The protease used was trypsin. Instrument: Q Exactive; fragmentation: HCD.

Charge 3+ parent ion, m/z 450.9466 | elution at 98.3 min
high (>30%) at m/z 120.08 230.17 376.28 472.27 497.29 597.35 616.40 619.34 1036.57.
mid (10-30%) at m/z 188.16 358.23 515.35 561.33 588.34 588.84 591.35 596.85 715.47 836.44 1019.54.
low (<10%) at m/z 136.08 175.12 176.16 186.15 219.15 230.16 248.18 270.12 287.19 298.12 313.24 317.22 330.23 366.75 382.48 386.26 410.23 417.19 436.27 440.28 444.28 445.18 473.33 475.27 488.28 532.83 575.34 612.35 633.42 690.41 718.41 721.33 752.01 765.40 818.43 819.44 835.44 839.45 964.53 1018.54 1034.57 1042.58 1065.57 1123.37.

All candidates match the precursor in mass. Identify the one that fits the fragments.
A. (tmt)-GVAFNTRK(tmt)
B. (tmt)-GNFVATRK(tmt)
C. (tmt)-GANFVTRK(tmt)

The answer is C.

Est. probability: 99%
Peak labels: 120.08 is immonium F; 230.17 is cleaved tag; 287.19 is b(1)+; 317.22 is y(3)++; 330.23 is a(2)+; 358.23 is b(2)+; 366.75 is y(4)++; 376.28 is y(1)+; 440.28 is y(5)++; 444.28 is a(3)+; 472.27 is b(3)+; 488.28 is b(7)++; 515.35 is y(2)-NH3+; 532.83 is y(7)++; 591.35 is a(4)+; 616.40 is y(3)-NH3+; 619.34 is b(4)+; 633.42 is y(3)+; 690.41 is a(5)+; 715.47 is y(4)-NH3+; 718.41 is b(5)+